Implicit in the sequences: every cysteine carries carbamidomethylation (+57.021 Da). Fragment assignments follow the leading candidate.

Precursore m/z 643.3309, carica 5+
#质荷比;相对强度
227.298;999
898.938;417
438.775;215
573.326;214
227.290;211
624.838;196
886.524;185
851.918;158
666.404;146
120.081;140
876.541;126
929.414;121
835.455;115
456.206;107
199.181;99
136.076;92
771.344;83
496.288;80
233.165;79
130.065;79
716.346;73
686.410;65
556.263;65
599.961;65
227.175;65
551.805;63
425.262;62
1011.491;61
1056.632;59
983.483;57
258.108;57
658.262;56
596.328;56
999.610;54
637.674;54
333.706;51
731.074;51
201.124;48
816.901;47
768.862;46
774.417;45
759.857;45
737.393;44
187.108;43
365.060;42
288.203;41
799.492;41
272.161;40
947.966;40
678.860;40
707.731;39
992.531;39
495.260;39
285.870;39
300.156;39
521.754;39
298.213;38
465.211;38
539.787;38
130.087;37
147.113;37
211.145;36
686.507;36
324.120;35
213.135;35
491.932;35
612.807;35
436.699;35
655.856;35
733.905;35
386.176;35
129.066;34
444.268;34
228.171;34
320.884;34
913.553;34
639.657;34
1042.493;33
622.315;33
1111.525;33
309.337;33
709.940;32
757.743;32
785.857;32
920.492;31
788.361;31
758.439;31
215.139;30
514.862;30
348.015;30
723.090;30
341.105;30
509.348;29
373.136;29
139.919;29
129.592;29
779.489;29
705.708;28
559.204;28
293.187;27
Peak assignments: 120.081 is imm(F), 136.076 is imm(Y), 213.135 is y3++, 233.165 is a2, 258.108 is int. GAE, 288.203 is y2, 333.706 is y6++, 373.136 is int. GAED, 425.262 is y3, 438.775 is y8++, 496.288 is y9++, 551.805 is y10-H2O++, 596.328 is y11++, 624.838 is y12++, 666.404 is y6, 774.417 is b6, 779.489 is y7, 876.541 is y8, 898.938 is b14++, 1011.491 is b17++, 1111.525 is b19++
First choice: FILREDPAYLHYYDPAGAEDPLGAIHLR (prob. 0.90)
Molecular formula: C149H218N38O42
Bond coverage: 10 of 27
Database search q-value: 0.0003
Protein's organism: Homo sapiens
Measured neutral mass: 3211.618 Da

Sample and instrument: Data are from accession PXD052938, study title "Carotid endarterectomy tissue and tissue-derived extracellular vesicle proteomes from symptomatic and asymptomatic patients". Taxonomy: Homo sapiens. The digest was prepared with trypsin. Spectra were recorded on Orbitrap Exploris 480 using HCD fragmentation.